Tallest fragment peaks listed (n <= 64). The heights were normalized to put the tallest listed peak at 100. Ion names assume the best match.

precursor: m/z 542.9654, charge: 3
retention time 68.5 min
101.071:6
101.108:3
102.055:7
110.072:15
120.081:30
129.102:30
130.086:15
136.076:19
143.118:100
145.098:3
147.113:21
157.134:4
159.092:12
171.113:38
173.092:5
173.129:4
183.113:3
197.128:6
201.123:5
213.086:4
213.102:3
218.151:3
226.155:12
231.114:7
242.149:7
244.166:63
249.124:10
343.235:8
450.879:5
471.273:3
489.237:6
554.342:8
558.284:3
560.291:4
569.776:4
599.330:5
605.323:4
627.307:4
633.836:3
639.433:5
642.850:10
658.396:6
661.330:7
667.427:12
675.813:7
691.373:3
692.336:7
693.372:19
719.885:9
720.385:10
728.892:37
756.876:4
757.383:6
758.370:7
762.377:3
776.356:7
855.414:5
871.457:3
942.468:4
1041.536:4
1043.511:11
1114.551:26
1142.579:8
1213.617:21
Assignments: 147.113 (y(1)), 244.166 (y(2)), 343.235 (y(3)), 599.330 (y(10)²⁺), 642.850 (y(11)²⁺), 693.372 (y(12)²⁺), 728.892 (y(13)²⁺), 171.113 (b(2)), 242.149 (b(3)), 129.102 (y(1)-H2O), 130.086 (y(1)-NH3), 226.155 (y(2)-H2O), 719.885 (y(13)-H2O²⁺), 720.385 (y(13)-NH3²⁺), 143.118 (a(2)), 145.098 (internal AT-CO), 173.092 (internal AT), 173.129 (internal SL-CO), 183.113 (internal SL-H2O), 197.128 (internal VP), 201.123 (internal SL), 101.071 (imm Q), 101.108 (imm K)
Suggested sequence: GLATSLRNDLQDVPK [99%]
Modified residues: none | Error: +0.4 ppm | Source protein: Spartin (Spart, Q8R1X6) | Location: 98-112 | Protein's organism: Mus musculus | Residues the ladder does not order: G1-L2, L6-D12

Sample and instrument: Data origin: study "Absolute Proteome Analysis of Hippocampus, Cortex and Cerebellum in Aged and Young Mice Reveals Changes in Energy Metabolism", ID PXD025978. Organism of origin: Mus musculus. Sample conditions: strain: C57BL/10J; extract: SDS lysate, MED FASP LysC and trypsin digest. Protein cleavage by trypsin. The spectra come from Q Exactive HF, and fragmentation was by HCD.